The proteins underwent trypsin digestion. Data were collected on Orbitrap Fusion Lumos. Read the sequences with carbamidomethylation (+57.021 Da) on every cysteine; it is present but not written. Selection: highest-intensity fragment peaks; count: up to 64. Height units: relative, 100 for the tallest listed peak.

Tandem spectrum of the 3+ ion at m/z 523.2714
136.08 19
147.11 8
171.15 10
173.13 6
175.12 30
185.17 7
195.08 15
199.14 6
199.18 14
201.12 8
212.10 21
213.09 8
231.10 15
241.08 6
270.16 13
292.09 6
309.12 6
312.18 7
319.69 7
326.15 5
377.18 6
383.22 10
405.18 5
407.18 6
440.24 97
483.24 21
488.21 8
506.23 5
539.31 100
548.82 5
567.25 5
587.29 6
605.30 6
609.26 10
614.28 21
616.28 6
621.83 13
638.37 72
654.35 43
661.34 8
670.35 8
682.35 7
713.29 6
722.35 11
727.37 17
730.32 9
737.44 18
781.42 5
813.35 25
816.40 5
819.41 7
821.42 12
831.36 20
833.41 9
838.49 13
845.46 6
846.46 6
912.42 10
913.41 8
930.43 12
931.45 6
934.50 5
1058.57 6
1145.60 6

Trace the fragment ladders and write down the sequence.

Given a precursor m/z of 523.2714 and a charge of 3+, the neutral mass equals 1566.792 Da.

y ladder from the C-terminus, baseline water + proton = 19.018:
y1 175.12: +156.10 = R
y2 312.18: +137.06 = H
y3 383.22: +71.04 = A
y4 440.24: +57.02 = G
y5 539.31: +99.07 = V
y6 638.37: +99.06 = V
y7 737.44: +99.07 = V
y8 838.49: +101.05 = T
y10 1058.57: +220.08 = a gap that fits G + Y (order open)
y11 1145.60: +87.03 = S
Whole peptide (MH+) minus the last y ion: 422.20 = residues not identified by this step

b ladder, read from the N-terminal end, beginning with a proton (1.007):
b2 212.10: +211.09 = a gap that fits N + P (order open)
b3 326.15: +114.05 = N
b? 567.25: +241.10 = residues not identified by this step
b? 730.32: +163.07 = Y
b? 831.36: +101.04 = T
b? 930.43: +99.07 = V

Joining the ladders at b 326.15 and y 1145.60: 97.06 = P
Joining the ladders at b 567.25 and y 1058.57: 57.01 = G

The steps fix [211.09 Da]NPSGYTVVVGAHR, where a mass stands for residues that they leave open.

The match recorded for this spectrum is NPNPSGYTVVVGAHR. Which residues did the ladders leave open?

211.09: NP, 211.096 by calculation
Calculated mass 1566.790 Da; observed 1566.792 Da.

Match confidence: 0.95
Annotated peaks: 175.12 y1, 312.18 y2, 383.22 y3, 440.24 y4, 539.31 y5, 270.16 y5²⁺, 638.37 y6, 319.69 y6²⁺, 737.44 y7, 838.49 y8, 1058.57 y10, 1145.60 y11, 621.83 y12²⁺, 212.10 b2, 326.15 b3, 567.25 b6, 730.32 b7, 831.36 b8, 930.43 b9, 195.08 b2-NH3, 309.12 b3-NH3, 713.29 b7-NH3, 813.35 b8-H2O, 912.42 b9-H2O, 913.41 b9-NH3, 171.15 internal-VV-CO, 173.13 internal-TV-CO, 199.14 internal-VV, 201.12 internal-TV, 405.18 internal-PSGY, 506.23 internal-PSGYT, 605.30 internal-PSGYTV, 616.28 internal-PNPSGY, 136.08 immonium Y